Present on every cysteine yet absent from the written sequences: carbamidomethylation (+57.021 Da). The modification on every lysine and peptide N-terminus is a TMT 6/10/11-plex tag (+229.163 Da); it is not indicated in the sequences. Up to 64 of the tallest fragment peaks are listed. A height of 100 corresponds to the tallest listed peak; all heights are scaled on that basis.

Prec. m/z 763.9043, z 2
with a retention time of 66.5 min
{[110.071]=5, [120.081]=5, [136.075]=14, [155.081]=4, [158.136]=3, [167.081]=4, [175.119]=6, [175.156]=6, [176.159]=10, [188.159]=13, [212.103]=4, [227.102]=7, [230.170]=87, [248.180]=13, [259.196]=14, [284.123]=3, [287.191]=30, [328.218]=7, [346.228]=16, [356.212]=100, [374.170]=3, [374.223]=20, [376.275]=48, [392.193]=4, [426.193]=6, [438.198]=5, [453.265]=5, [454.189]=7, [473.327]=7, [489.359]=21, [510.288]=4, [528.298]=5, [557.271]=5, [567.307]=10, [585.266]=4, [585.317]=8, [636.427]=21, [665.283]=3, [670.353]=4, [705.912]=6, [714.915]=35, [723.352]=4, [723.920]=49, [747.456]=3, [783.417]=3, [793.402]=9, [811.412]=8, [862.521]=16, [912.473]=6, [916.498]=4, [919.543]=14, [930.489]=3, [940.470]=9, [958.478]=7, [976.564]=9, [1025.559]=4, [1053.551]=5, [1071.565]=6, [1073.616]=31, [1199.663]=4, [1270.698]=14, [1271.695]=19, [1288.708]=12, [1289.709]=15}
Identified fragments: 120.081 [immonium F]; 155.081 [PG internal]; 212.103 [PGG internal]; 227.102 [PE internal]; 230.170 [cleaved tag]; 259.196 [a1]; 284.123 [GPE internal]; 287.191 [b1]; 356.212 [b2-H3PO4]; 374.170 [PEF internal]; 376.275 [y1]; 426.193 [a2]; 438.198 [PGGPE internal]; 453.265 [b3-H3PO4]; 454.189 [b2]; 489.359 [y2]; 510.288 [b4-H3PO4]; 567.307 [b5-H3PO4]; 585.266 [PGGPEF internal]; 636.427 [y3]; 665.283 [b5]; 714.915 [prec-H3PO4(2+)]; 747.456 [y4-H2O]; 793.402 [b7-H3PO4]; 862.521 [y5]; 919.543 [y6]; 940.470 [b8-H3PO4]; 976.564 [y7]; 1053.551 [b9-H3PO4]; 1073.616 [y8]
Suggested sequence: GS(ph)PGGPEFLK
Certainty: very high
Not ruled out: nothing close
Mods: phosphorylation on S2
Mass error: -0.5 ppm
Bond coverage: 8 of 9
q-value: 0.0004
Protein match: FLYWCH-type zinc finger-containing protein 1 (FLYWCH1, Q4VC44)
Protein positions: 502-511
Residues the ladder does not order: P6-E7

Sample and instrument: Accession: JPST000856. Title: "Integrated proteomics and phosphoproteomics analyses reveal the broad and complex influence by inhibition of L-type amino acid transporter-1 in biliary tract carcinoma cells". Sample organism: Homo sapiens. Experimental condition: strain: KKU-213; material: biliary tract cancer cells; extract: IMAC phosphopeptide enrichment. The proteins had been digested by trypsin. For these measurements the instrument was Q Exactive.